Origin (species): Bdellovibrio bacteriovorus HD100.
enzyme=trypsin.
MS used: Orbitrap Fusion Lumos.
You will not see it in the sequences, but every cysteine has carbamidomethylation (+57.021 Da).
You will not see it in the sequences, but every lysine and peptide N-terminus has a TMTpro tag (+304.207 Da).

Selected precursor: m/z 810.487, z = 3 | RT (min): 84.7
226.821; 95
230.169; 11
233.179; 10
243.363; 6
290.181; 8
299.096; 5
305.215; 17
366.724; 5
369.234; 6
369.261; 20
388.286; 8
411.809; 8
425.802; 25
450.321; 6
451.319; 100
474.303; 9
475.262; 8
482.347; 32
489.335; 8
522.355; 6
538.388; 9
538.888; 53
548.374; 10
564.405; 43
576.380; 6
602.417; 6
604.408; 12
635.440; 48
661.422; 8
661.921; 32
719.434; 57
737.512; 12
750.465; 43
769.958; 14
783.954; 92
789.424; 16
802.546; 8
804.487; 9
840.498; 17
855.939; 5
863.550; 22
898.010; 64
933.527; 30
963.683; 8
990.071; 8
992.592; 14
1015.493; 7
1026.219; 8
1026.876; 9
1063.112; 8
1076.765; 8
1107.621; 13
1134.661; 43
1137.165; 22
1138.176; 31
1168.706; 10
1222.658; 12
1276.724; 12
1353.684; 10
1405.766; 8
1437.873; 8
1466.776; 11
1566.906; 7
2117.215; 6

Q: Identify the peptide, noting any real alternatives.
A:
#1 KILLMDDEIDALK, probability 0.99

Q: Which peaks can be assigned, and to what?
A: intact tag = 305.215, b1^2+ = 369.261, b2^2+ = 425.802, y1 = 451.319, b3^2+ = 482.347, b4^2+ = 538.888, y2 = 564.405, b5^2+ = 604.408, y3 = 635.440, b6^2+ = 661.921, b7^2+ = 719.434, b1 = 737.512, y4 = 750.465, b8^2+ = 783.954, precursor-18^3+ = 804.487, b9^2+ = 840.498, y5 = 863.550, b10^2+ = 898.010, b11^2+ = 933.527, b3 = 963.683, b12^2+ = 990.071, y6 = 992.592, b4 = 1076.765, y7 = 1107.621, y8 = 1222.658, y9 = 1353.684, b7 = 1437.873, y10 = 1466.776, b8 = 1566.906